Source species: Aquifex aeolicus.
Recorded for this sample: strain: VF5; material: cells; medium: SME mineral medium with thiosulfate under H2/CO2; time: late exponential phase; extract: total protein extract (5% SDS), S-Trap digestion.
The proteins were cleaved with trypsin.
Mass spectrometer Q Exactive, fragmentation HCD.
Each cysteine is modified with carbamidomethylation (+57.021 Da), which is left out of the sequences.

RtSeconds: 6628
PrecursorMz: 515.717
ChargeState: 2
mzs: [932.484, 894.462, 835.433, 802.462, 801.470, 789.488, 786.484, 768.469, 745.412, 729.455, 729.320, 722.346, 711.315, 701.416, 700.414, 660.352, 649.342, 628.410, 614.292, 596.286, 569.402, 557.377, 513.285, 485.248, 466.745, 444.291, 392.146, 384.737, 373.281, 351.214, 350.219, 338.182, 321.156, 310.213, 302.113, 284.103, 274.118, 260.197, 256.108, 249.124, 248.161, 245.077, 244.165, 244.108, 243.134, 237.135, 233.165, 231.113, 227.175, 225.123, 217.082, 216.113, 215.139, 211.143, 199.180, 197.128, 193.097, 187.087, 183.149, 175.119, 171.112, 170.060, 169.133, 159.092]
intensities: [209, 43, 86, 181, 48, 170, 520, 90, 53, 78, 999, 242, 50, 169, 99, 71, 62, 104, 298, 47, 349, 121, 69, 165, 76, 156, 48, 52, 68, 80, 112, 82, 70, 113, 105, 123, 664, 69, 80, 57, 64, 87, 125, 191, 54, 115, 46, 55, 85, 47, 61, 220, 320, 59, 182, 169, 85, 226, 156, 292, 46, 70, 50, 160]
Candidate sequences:
#1 DWDEFYR: high
Theoretical neutral mass: 1029.4192 Da; Bonds covered: 5 of 6; Protein: Glutamate--tRNA ligase (gltX, O67271); Position in protein: 68-74; Protein's organism: Aquifex aeolicus; Measured neutral mass: 1029.419 Da
Peak identities:
175.119  y1+
338.182  y2+
485.248  y3+
614.292  y4+
729.320  y5+
302.113  b2+
321.156  y2-NH3+
596.286  y4-H2O+
711.315  y5-H2O+
284.103  b2-H2O+
274.118  a2+
392.146  internal-DEF
159.092  imm(W)